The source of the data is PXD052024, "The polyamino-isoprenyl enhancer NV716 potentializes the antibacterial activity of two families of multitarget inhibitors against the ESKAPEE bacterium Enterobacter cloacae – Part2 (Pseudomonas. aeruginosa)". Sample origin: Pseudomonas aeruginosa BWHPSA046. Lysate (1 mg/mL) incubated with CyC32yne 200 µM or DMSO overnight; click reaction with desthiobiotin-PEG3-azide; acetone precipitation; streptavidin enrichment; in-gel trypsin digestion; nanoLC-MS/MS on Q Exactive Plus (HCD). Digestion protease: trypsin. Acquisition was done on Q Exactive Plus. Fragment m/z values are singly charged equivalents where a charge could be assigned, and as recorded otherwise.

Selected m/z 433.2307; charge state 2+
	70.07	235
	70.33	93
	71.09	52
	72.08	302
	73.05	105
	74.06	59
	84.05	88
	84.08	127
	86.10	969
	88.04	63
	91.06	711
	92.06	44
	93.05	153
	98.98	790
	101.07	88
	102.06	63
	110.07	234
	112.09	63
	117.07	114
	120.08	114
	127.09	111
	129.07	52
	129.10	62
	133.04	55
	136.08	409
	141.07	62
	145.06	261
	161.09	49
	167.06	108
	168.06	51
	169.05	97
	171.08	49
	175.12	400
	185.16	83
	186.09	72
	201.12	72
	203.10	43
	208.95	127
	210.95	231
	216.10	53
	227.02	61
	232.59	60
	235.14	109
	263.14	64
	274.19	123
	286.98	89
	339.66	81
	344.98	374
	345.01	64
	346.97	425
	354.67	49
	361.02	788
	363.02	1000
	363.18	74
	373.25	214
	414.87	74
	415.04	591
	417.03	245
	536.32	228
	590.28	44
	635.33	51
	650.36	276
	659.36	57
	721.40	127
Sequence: SGANYVVR
Assignment confidence: 99%
Share of listed intensity explained: 21%; Bond coverage: 6 of 7; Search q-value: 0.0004; From protein: Protein-glutamate methylesterase/protein-glutamine glutaminase 2 (cheB2, Q9I6V9); Precursor neutral mass: 864.447 Da
Marked peaks: 175.12 = y1, 274.19 = y2, 373.25 = y3, 536.32 = y4, 650.36 = y5, 721.40 = y6, 145.06 = b2, 216.10 = b3, 117.07 = a2, 72.08 = imm. V, 112.09 = imm. R-NH3, 136.08 = imm. Y